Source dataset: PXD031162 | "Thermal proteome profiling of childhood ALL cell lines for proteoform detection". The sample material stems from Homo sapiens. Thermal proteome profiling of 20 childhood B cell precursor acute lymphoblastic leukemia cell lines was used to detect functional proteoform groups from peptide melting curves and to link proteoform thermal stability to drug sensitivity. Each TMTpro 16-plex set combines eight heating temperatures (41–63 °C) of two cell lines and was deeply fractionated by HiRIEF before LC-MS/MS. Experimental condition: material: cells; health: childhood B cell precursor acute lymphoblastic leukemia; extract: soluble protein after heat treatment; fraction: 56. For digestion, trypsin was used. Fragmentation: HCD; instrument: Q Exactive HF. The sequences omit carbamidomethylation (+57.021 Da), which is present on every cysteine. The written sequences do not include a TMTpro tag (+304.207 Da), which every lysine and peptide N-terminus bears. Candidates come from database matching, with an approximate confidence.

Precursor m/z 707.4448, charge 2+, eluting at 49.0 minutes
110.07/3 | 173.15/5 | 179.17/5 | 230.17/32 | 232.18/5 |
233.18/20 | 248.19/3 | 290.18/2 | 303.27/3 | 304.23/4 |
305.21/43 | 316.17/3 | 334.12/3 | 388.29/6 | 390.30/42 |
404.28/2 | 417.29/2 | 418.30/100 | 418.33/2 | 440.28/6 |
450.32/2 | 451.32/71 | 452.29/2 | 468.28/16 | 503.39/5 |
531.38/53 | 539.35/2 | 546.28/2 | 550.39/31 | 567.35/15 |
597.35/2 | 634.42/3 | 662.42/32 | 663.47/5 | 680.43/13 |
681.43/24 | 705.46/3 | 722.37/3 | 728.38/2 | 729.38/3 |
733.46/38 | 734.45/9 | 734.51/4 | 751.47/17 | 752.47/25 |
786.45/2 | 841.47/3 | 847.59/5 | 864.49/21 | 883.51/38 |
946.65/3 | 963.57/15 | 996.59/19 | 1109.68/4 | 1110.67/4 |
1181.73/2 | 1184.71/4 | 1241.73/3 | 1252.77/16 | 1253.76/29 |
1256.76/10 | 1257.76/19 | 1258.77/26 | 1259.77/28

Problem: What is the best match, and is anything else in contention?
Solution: IIMAMVK, firm

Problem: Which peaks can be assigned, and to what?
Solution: 305.21 (tag ion), 316.17 (internal IMA), 334.12 (internal MAM), 390.30 (a1), 418.30 (b1), 451.32 (y1), 503.39 (a2), 531.38 (b2), 550.39 (y2), 634.42 (a3), 662.42 (b3), 681.43 (y3), 733.46 (b4), 752.47 (y4), 883.51 (y5), 963.57 (b6), 996.59 (y6)